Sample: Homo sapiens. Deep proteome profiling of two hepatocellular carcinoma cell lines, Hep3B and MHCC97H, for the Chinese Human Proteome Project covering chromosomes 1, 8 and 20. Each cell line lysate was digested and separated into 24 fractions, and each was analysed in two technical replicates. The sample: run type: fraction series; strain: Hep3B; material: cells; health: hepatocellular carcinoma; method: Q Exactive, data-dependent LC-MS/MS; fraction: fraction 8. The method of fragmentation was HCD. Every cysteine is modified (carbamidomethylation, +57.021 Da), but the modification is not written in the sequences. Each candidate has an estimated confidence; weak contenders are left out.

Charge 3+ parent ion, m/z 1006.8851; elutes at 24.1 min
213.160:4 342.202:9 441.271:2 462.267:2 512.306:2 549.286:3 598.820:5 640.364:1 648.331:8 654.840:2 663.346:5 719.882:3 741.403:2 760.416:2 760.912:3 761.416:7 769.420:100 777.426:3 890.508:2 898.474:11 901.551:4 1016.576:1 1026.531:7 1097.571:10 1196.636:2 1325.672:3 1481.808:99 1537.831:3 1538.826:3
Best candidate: LNALEVQ(deam)GRETRLVLEVAQHLGESTVR, tentative / LNALEVQGRETRLVLEVAQHLGESTVR with an M+1 precursor, doubtful / LN(deam)ALEVQGRETRLVLEVAQHLGESTVR, doubtful
Observed mass: 3017.633 Da
Identified fragments under the best match:
213.160 4 int(LV)
342.202 9 int(LEV)
441.271 2 int(VLEV)
462.267 2 y(4)
512.306 2 n/a
549.286 3 y(10)++
598.820 5 y(11)++
640.364 1 b(6)
648.331 8 y(6)
654.840 2 y(12)-NH3++
663.346 5 y(12)++
719.882 3 y(13)++
741.403 2 b(13)++
760.416 2 y(14)-H2O++
760.912 3 y(14)-NH3++
761.416 7 y(7)
769.420 100 n/a
777.426 3 n/a
890.508 2 n/a
898.474 11 y(8)
901.551 4 n/a
1016.576 1 n/a
1026.531 7 y(9)
1097.571 10 y(10)
1196.636 2 y(11)
1325.672 3 y(12)
1481.808 99 b(13)
1537.831 3 y(14)
1538.826 3 y(14) isotope